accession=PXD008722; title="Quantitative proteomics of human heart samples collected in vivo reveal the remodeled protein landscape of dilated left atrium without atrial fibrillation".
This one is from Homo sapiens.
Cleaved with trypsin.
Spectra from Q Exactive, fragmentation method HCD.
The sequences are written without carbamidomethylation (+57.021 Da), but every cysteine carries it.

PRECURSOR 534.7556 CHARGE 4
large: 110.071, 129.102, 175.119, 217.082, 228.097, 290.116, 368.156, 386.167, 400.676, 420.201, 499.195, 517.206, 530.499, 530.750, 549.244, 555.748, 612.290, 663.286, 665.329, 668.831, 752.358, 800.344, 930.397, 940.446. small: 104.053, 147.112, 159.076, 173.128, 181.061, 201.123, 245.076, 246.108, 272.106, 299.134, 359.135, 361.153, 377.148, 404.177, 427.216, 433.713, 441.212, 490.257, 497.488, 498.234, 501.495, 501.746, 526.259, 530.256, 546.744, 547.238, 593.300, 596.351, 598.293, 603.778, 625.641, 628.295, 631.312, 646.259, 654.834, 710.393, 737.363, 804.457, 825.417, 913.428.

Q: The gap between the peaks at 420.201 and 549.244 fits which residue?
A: Gap 129.043: glutamate (E), residue mass 129.043.

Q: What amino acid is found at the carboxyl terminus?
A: Arginine (R).

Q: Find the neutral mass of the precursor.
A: From (m/z − 1.00728) × 4 we get 2134.993 Da.

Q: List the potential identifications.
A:
* DENKRTHNDIIHNENMR (0.99)

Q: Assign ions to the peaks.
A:
immonium H	110.071
y5+	663.286
b10++	612.290
b9++	555.748
y6+	800.344
b11++	668.831
y6++	400.676
y4+	549.244
precursor-NH3++++	530.499
a2+	217.082
precursor-NH3++++ 13C	530.750
y3+	420.201
y1+	175.119
y15+++	631.312
y7+	913.428
b2+	245.076
b7++	441.212
y5-NH3+	646.259
y14+++	593.300
b9-NH3++	547.238
b10-NH3++	603.778
immonium M	104.053
b12++	737.363
precursor-H2O++++	530.256
b9-H2O++	546.744
y10++	628.295
b8++	498.234